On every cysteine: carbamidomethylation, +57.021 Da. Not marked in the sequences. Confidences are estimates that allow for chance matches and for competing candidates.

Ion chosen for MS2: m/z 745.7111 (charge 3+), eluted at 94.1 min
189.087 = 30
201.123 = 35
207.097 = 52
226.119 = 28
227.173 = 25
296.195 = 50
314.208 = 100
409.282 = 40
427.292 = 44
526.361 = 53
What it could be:
1) ISLILVADEDSTAAATDAATVTS	possible
Precursor neutral mass: 2234.111 Da
Annotated peaks:
189.087 = 30 = y2-H2O
201.123 = 35 = b2
207.097 = 52 = y2
226.119 = 28 = unassigned
227.173 = 25 = internal-LI
296.195 = 50 = b3-H2O
314.208 = 100 = b3
409.282 = 40 = b4-H2O
427.292 = 44 = b4
526.361 = 53 = unassigned

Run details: The origin of the sample is Mycobacterium tuberculosis TBR27. Recorded for this sample: material: inner membrane domain fraction; medium: Middlebrook 7H9 with OADC. Digestion was done with trypsin. The data come from Q Exactive.